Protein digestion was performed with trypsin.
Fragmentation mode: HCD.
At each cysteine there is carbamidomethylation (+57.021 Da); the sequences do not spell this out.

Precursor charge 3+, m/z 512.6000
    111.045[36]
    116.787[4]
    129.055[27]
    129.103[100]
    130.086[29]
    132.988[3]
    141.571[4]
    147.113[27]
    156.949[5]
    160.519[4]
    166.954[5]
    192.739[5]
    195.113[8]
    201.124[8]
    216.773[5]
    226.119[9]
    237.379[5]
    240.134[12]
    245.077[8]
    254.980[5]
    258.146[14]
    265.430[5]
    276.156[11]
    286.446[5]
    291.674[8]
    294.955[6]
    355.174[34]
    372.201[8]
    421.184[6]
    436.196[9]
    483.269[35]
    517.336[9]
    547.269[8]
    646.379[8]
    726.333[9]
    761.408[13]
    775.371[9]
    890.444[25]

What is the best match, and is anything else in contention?
RM[Oxidation]DKVEDELKEK
Match confidence: high

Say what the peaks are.
147.113 (y1), 276.156 (y2), 517.336 (y4), 646.379 (y5), 761.408 (y6), 890.444 (y7), 547.269 (b4), 775.371 (b6), 129.103 (y1-H2O), 130.086 (y1-NH3), 258.146 (y2-H2O), 372.201 (y6-H2O^2), 355.174 (b3-CH4SO), 483.269 (b4-CH4SO)

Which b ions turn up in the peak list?
b4 and b6.

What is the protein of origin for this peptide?
Structural maintenance of chromosomes protein 1A (SMC1A, Q14683), residues 255 to 266.